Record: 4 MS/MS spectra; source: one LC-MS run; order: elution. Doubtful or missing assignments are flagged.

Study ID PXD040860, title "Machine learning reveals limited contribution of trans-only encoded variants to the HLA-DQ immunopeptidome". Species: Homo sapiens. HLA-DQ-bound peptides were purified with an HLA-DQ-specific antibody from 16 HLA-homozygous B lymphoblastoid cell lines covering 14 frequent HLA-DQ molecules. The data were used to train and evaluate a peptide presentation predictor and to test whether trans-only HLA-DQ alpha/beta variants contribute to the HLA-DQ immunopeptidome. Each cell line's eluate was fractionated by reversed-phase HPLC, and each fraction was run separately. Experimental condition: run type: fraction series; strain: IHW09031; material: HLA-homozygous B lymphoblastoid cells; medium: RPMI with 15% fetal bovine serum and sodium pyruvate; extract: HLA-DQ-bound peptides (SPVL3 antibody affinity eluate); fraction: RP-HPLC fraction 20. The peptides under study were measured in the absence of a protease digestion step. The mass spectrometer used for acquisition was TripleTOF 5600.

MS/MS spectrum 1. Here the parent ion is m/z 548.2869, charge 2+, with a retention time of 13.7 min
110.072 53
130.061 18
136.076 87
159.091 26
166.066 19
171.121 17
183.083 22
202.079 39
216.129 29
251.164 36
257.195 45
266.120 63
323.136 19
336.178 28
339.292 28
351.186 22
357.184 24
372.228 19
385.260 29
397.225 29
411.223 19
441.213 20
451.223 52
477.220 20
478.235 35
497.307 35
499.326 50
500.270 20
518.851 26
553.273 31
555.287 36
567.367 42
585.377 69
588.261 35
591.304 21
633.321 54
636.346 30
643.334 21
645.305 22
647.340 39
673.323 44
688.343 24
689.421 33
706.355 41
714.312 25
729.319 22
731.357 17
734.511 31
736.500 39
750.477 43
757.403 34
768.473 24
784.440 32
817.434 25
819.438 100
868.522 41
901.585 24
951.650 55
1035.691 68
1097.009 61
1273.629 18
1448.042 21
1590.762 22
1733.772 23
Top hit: none found
Observed mass: 1094.559 Da

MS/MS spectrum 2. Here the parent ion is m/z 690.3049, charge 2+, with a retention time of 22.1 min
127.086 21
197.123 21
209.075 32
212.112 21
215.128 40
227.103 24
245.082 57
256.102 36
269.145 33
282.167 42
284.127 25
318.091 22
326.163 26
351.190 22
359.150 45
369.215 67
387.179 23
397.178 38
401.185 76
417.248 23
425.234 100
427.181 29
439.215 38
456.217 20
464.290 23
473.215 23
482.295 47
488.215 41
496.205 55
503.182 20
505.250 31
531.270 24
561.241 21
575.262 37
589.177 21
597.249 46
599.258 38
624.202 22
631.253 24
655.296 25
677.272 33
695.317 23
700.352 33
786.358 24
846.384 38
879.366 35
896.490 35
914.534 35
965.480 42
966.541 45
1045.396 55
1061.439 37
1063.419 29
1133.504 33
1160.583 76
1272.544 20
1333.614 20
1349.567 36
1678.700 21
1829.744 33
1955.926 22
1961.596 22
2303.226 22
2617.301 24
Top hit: no peptide assigned
Observed mass: 1378.595 Da

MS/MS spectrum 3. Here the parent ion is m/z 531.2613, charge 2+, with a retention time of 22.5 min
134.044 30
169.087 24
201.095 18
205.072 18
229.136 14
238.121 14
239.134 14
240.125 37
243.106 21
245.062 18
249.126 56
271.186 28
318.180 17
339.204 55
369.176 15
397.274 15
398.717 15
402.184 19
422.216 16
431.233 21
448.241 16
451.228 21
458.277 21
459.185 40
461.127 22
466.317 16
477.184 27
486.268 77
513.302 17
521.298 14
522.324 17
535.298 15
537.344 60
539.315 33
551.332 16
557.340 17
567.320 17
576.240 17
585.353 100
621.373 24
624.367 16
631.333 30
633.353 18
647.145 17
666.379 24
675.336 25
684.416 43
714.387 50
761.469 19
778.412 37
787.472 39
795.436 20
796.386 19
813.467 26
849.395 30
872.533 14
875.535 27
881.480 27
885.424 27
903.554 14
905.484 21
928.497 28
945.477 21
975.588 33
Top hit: RLSEVDIDD - 50%; FPAAVVVEDD - 10%
Observed mass: 1060.508 Da
Fragment ions (top candidate):
134.044 30 y1
169.087 24 n/a
201.095 18 n/a
205.072 18 n/a
229.136 14 n/a
238.121 14 n/a
239.134 14 n/a
240.125 37 n/a
243.106 21 n/a
245.062 18 n/a
249.126 56 n/a
271.186 28 n/a
318.180 17 n/a
339.204 55 b3-H2O
369.176 15 n/a
397.274 15 n/a
398.717 15 b7-NH3++
402.184 19 n/a
422.216 16 n/a
431.233 21 n/a
448.241 16 n/a
451.228 21 n/a
458.277 21 a4
459.185 40 y4-H2O
461.127 22 n/a
466.317 16 n/a
477.184 27 y4
486.268 77 b4
513.302 17 n/a
521.298 14 n/a
522.324 17 n/a
535.298 15 n/a
537.344 60 n/a
539.315 33 n/a
551.332 16 n/a
557.340 17 a5
567.320 17 b5-H2O
576.240 17 y5
585.353 100 b5
621.373 24 n/a
624.367 16 n/a
631.333 30 n/a
633.353 18 n/a
647.145 17 n/a
666.379 24 n/a
675.336 25 n/a
684.416 43 n/a
714.387 50 n/a
761.469 19 n/a
778.412 37 n/a
787.472 39 n/a
795.436 20 b7-H2O
796.386 19 n/a
813.467 26 b7
849.395 30 n/a
872.533 14 n/a
875.535 27 n/a
881.480 27 n/a
885.424 27 n/a
903.554 14 n/a
905.484 21 n/a
928.497 28 b8
945.477 21 n/a
975.588 33 n/a

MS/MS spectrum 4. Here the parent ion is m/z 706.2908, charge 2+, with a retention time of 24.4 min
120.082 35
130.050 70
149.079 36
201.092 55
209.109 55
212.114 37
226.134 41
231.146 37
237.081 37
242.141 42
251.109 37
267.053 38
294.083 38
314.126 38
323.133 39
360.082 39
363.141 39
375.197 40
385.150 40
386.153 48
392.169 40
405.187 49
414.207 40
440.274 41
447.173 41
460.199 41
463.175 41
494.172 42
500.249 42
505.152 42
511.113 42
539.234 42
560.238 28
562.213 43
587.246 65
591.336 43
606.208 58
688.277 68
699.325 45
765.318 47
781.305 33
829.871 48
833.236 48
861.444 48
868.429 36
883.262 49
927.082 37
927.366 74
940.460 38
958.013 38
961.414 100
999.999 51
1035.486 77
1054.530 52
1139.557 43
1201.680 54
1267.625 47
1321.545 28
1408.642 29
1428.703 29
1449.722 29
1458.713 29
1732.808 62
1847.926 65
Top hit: unknown
Observed mass: 1410.567 Da